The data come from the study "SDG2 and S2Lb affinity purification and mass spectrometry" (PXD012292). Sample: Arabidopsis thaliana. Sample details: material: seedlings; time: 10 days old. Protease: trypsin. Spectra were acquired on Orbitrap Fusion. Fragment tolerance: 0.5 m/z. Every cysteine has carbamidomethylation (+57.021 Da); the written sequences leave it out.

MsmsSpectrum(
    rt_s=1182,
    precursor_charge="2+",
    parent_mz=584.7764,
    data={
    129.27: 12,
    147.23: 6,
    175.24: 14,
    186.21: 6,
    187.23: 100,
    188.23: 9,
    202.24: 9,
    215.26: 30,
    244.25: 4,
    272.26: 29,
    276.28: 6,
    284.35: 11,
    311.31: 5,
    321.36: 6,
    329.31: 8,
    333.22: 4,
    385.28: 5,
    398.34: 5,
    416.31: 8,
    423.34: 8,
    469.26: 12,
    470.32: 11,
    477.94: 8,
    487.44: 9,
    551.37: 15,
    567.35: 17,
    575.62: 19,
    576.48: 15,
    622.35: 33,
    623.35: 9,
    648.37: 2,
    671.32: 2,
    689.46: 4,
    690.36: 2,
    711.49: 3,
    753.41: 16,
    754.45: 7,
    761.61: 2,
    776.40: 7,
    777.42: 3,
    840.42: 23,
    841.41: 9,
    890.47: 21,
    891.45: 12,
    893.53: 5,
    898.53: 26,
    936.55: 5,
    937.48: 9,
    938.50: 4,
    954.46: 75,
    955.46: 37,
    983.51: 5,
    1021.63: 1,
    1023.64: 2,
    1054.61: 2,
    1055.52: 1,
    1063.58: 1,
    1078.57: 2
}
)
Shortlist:
1. TINSMAQM[Oxidation]TR: 99%
Theoretical neutral mass: 1167.5376 Da
Precursor mass error: +0.5 ppm
Explained intensity: 61%
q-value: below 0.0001
Marked peaks:
175.24  y1
187.23  a2
215.26  b2
276.28  y2
311.31  b3-H2O
329.31  b3
398.34  b4-H2O
416.31  b4
423.34  y3
477.94  y8^2
551.37  y4
622.35  y5
623.35  y5+i
753.41  y6
754.45  y6+i
840.42  y7
841.41  y7+i
893.53  b8
936.55  y8-H2O
937.48  y8-NH3
938.50  y8-NH3+i
954.46  y8
955.46  y8+i